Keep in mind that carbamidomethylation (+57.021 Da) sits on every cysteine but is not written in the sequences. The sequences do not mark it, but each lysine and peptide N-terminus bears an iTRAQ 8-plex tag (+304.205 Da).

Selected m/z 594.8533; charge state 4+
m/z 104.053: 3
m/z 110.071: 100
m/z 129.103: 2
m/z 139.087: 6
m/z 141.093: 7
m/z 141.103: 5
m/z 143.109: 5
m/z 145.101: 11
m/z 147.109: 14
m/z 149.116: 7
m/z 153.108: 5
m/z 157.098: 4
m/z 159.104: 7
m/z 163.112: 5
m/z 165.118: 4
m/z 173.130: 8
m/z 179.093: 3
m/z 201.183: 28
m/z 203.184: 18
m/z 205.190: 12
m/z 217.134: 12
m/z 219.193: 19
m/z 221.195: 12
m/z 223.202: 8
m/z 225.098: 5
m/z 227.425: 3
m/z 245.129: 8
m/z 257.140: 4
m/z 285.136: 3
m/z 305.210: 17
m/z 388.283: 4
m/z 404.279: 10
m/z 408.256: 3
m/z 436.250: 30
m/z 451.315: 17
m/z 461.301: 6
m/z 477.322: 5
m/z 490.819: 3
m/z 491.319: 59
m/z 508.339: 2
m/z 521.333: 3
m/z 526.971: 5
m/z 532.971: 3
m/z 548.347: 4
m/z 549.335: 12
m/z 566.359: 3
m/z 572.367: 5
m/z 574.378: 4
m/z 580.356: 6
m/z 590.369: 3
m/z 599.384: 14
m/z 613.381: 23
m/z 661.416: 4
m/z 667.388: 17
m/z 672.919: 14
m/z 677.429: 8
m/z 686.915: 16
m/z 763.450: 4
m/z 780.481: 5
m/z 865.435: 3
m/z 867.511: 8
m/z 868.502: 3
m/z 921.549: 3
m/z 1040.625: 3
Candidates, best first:
#1 MIKPFFHSLSEK (firm, 99%)
Modified residues: only the fixed ones
Calculated mass: 2375.3803 Da
Precursor mass error: +1.6 ppm
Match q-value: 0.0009
Order taken from the database: P4-F5
Fragment annotation:
m/z 104.053: 3 = imm(M)
m/z 110.071: 100 = imm(H)
m/z 129.103: 2 = ?
m/z 139.087: 6 = ?
m/z 141.093: 7 = ?
m/z 141.103: 5 = ?
m/z 143.109: 5 = ?
m/z 145.101: 11 = ?
m/z 147.109: 14 = ?
m/z 149.116: 7 = ?
m/z 153.108: 5 = ?
m/z 157.098: 4 = ?
m/z 159.104: 7 = ?
m/z 163.112: 5 = ?
m/z 165.118: 4 = ?
m/z 173.130: 8 = ?
m/z 179.093: 3 = ?
m/z 201.183: 28 = ?
m/z 203.184: 18 = ?
m/z 205.190: 12 = ?
m/z 217.134: 12 = int(PF-28)
m/z 219.193: 19 = ?
m/z 221.195: 12 = ?
m/z 223.202: 8 = ?
m/z 225.098: 5 = int(HS)
m/z 227.425: 3 = ?
m/z 245.129: 8 = int(PF)
m/z 257.140: 4 = ?
m/z 285.136: 3 = ?
m/z 305.210: 17 = whole tag
m/z 388.283: 4 = ?
m/z 404.279: 10 = ?
m/z 408.256: 3 = a1
m/z 436.250: 30 = b1
m/z 451.315: 17 = y1
m/z 461.301: 6 = ?
m/z 477.322: 5 = ?
m/z 490.819: 3 = ?
m/z 491.319: 59 = b3^2
m/z 508.339: 2 = ?
m/z 521.333: 3 = a2
m/z 526.971: 5 = ?
m/z 532.971: 3 = b8^3
m/z 548.347: 4 = ?
m/z 549.335: 12 = b2
m/z 566.359: 3 = ?
m/z 572.367: 5 = ?
m/z 574.378: 4 = ?
m/z 580.356: 6 = y2
m/z 590.369: 3 = ?
m/z 599.384: 14 = ?
m/z 613.381: 23 = b5^2
m/z 661.416: 4 = ?
m/z 667.388: 17 = y3
m/z 672.919: 14 = ?
m/z 677.429: 8 = int(KPF)
m/z 686.915: 16 = b6^2
m/z 763.450: 4 = y4-17
m/z 780.481: 5 = y4
m/z 865.435: 3 = ?
m/z 867.511: 8 = y5
m/z 868.502: 3 = ?
m/z 921.549: 3 = ?
m/z 1040.625: 3 = ?

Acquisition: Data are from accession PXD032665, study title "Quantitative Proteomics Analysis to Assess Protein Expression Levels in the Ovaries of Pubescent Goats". Organism(s): Capra hircus. Sample conditions: strain: Anhui white goat; material: ovary; itraq mix: prepubertal and pubertal ovaries. The protein sample was treated with trypsin for digestion. MS used: Q Exactive HF.